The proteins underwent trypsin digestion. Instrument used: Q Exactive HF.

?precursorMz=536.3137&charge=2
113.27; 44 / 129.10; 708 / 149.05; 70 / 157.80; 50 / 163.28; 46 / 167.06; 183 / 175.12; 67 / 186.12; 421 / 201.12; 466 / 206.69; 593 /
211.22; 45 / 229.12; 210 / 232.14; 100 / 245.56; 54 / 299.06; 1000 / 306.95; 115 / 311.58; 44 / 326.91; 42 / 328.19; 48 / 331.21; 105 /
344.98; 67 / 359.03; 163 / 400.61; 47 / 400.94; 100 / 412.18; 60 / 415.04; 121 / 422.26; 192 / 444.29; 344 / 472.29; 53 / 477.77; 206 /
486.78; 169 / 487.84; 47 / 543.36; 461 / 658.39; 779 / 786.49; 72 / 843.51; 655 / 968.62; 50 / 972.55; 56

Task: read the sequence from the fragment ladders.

With m/z 536.3137 and charge 2+, the precursor has a neutral mass of 1070.613 Da.

In the y series, reading runs from the C-terminus and begins at water plus a proton (19.018):
y1 175.12: +156.10 = R
y2 232.14: +57.02 = G
y3 331.21: +99.07 = V
y4 444.29: +113.08 = L/I
y5 543.36: +99.07 = V
y6 658.39: +115.03 = D
y7 786.49: +128.10 = K
y8 843.51: +57.02 = G
y9 972.55: +129.04 = E
Gap between the last y ion and the whole peptide (MH+): 99.07 = V

We match the spectrum to VEGKDVLVGR, calculated mass 1070.608 Da. The steps do not tell L from I, so the letters chosen there are not shown by the ladders.

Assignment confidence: high, 99%
Assignments: y1 = 175.12, int. GK = 186.12, a2 = 201.12, b2 = 229.12, y2 = 232.14, int. DVL = 328.19, y3 = 331.21, y8++ = 422.26, y4 = 444.29, y9-H2O++ = 477.77, y9++ = 486.78, y5 = 543.36, y6 = 658.39, y7 = 786.49, y8 = 843.51, y9 = 972.55